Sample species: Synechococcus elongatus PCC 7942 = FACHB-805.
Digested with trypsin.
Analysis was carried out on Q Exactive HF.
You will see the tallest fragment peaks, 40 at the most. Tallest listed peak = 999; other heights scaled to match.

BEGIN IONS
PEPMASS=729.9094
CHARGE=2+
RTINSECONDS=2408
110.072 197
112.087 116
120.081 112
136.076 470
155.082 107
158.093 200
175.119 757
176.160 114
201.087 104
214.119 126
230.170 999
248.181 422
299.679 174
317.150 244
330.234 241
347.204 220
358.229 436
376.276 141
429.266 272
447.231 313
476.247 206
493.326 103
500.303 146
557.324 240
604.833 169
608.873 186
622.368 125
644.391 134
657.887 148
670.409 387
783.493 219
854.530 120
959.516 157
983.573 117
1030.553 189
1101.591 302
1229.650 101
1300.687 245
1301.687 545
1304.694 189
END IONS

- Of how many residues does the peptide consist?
  A total of 12 residues.

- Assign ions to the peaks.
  [(112.087, "immonium R-NH3"), (158.093, "y1-NH3"), (175.119, "y1"), (201.087, "int(AE)"), (230.170, "tag ion"), (330.234, "a1"), (347.204, "y3"), (358.229, "b1"), (429.266, "b2"), (476.247, "y4"), (500.303, "b3"), (557.324, "b4"), (670.409, "b5"), (783.493, "b6"), (854.530, "b7"), (959.516, "y9"), (983.573, "b8"), (1030.553, "y10"), (1101.591, "y11")]

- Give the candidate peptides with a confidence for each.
  (tmt)-QAAGIIAEEATR
Confidence in the match: 99%

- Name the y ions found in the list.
  y1, y3, y4, y9, y10 and y11.

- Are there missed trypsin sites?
  Count: 0.

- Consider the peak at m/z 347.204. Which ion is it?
  The m/z 347.204 peak is y3, meaning the last 3 residues (ATR), charge 1+.

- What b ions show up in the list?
  b1, b2, b3, b4, b5, b6, b7 and b8.